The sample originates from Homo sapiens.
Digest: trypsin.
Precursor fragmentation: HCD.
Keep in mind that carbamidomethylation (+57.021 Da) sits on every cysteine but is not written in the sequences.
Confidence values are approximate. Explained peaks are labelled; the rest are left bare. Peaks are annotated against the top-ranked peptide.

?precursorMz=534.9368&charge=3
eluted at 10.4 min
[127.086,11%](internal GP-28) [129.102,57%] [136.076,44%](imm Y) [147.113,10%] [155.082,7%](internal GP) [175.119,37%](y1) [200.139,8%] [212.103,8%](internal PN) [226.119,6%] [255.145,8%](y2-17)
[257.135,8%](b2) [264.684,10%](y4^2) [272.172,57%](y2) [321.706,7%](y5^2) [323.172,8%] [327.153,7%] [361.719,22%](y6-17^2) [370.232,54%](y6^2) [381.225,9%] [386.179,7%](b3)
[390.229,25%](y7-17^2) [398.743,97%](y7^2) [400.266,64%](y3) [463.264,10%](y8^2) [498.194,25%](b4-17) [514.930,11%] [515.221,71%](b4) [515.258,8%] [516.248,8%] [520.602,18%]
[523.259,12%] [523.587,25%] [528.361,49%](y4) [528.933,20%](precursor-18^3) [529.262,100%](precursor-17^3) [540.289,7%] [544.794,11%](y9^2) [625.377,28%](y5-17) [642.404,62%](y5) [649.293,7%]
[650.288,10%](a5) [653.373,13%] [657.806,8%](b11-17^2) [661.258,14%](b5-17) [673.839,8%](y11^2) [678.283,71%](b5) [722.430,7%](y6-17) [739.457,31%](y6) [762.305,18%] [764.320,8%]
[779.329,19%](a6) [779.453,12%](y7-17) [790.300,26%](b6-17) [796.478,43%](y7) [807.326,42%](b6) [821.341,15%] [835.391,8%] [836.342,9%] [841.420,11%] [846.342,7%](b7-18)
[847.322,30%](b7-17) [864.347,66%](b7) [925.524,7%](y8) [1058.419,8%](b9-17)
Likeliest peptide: (carb)-GREEYEGPNKKPR - 0.99
PTMs: carbamylation on the N-terminus
Precursor error: -1.5 ppm
Intensity explained: 82%
Organism: Homo sapiens
Order not fixed by the main ion series: G1-R2